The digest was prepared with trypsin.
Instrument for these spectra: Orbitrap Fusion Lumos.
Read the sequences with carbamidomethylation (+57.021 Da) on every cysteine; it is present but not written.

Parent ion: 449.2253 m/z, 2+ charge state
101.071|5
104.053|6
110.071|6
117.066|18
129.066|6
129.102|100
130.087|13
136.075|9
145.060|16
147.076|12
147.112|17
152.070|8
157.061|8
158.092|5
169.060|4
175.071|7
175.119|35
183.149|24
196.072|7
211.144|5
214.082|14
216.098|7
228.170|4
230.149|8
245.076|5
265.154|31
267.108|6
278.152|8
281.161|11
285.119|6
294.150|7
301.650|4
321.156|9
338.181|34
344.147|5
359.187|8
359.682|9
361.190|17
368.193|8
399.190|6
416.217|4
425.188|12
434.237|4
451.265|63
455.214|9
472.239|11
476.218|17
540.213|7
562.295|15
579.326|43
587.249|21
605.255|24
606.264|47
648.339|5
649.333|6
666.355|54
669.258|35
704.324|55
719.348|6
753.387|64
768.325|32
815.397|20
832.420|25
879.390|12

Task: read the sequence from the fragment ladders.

The precursor appears at m/z 449.2253 with charge 2+; its neutral mass is 896.436 Da.

y ladder, read from the C-terminal end, beginning with water plus a proton (19.018):
y1 175.119: +156.101 = R
y2 338.181: +163.062 = Y
y3 451.265: +113.084 = L/I
y4 579.326: +128.061 = Q
y5 666.355: +87.029 = S
y6 753.387: +87.032 = S
How far from the last y ion to MH+? 144.06 = maybe G + S; order not shown

Partial sequence: {144.06}SSQLYR. I and L are not distinguished.

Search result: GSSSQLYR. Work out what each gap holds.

144.06 Da is GS, whose residues add up to 144.053.
Its calculated mass is 896.435 Da, and the precursor gives 896.436.

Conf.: 0.99
Fragment matches: imm. Q 101.071, a2+ 117.066, imm. Y 136.075, b2+ 145.060, y1-NH3+ 158.092, y1+ 175.119, b3-H2O+ 214.082, y2-NH3+ 321.156, y2+ 338.181, y6-H2O++ 368.193, y3-NH3+ 434.237, y3+ 451.265, y4-NH3+ 562.295, y4+ 579.326, y5-H2O+ 648.339, y5-NH3+ 649.333, y5+ 666.355, y6+ 753.387